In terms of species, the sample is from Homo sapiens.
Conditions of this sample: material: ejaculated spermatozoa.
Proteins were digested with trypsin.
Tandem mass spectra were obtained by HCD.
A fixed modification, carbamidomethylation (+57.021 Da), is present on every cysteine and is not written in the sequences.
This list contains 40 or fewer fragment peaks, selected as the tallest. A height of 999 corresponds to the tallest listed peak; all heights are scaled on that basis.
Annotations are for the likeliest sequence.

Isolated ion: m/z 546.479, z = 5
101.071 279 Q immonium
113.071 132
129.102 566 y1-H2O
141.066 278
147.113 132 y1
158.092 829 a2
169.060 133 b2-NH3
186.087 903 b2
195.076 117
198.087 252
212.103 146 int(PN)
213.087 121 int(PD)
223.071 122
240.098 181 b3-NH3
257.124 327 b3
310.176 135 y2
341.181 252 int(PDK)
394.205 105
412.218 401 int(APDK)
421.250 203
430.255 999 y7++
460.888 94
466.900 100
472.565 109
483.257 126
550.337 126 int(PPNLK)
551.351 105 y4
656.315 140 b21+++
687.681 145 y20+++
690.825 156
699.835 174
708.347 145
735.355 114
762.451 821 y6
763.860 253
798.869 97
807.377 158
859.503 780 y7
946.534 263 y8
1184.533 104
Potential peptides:
1. NAAPDKAPGSGDRVSGSSQSPPNLKYK, 0.90
Chemical formula: C115H186N36O41 | Matched intensity: 73% | Bond coverage: 9 of 26 | Observed mass: 2727.359 Da | Order taken from the database: N1-A2, P4-A7, P8-Q19, P22-N23, L24-K25